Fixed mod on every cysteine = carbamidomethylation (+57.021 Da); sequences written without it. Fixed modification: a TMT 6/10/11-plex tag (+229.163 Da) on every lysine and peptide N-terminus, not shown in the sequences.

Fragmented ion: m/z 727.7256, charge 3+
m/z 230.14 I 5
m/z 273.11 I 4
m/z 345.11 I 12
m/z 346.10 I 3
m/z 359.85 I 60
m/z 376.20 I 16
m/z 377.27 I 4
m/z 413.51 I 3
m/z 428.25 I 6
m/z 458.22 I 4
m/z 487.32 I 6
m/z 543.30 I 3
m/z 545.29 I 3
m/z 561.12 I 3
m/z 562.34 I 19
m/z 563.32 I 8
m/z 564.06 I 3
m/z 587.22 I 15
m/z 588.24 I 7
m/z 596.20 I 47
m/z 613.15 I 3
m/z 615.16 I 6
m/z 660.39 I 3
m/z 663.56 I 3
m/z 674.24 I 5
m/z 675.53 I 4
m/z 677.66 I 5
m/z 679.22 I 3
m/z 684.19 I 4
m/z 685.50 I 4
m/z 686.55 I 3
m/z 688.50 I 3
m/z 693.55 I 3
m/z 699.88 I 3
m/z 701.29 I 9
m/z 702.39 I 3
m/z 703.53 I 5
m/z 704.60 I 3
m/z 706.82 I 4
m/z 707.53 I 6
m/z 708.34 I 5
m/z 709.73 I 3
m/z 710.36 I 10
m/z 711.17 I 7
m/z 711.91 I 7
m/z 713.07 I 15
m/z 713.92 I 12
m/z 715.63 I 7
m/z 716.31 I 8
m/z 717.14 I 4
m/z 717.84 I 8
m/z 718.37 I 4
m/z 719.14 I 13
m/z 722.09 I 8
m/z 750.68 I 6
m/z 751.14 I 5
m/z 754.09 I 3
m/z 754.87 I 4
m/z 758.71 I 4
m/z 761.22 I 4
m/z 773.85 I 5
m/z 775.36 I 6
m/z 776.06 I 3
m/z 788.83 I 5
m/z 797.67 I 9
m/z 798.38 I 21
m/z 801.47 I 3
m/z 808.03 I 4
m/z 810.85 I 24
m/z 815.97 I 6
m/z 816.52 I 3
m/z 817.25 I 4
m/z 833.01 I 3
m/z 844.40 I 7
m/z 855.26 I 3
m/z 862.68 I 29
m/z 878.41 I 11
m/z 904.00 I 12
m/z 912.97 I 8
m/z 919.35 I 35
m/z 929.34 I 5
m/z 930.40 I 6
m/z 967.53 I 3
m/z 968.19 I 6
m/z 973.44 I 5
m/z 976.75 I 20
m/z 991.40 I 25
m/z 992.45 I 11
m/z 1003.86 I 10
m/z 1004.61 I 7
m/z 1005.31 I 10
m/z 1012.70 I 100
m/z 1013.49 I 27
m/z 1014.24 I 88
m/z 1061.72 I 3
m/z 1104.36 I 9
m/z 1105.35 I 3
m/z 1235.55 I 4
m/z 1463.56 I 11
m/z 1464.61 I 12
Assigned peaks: y1+ +K = 376.20 | y2+ +W = 562.34 | y3++ +R = 359.85 | y7++ = 596.20 | y8++ +E = 660.39 | y11++ +SST = 798.38 | y12++ +E = 862.68 | y13++ +I = 919.35 | b1+ +D = 345.11 | b2+ +I = 458.22 | b3+ +E = 587.22 | b4+ +S = 674.24 | b7+ +STE = 991.40 | b8+ +I = 1104.36 | b9+ +M = 1235.55 | b11+ +LD = 1463.56 | b12++ +R = 810.85 | y2-NH3+ = 545.29 | y3-NH3+ = 701.29 | b6-H2O+ = 844.40 | b7-H2O+ = 973.44 | y1+ isotope = 377.27 | y2+ isotope = 563.32 | b3+ isotope = 588.24 | y3-NH3+ isotope = 702.39 | b7+ isotope = 992.45 | b8+ isotope = 1105.35 | b11+ isotope = 1464.61
Top hit: DIESSTEIMLDRWK, probability 99%
Monoisotopic mass: 2180.1553 Da
Bonds covered: 11 of 13
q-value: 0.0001
From protein: Diacylglycerol kinase beta (Dgkb, Q6NS52)
Measured neutral mass: 2180.155 Da
Order not shown by the fragments: S5-T6, L10-D11

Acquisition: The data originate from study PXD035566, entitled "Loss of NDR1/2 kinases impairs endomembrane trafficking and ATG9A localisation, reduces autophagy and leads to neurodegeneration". Sample source (organism): Mus musculus. Protease used: trypsin. MS2 spectra: CID, acquired on Orbitrap Eclipse. Expect fragment mass errors of up to 0.5 m/z.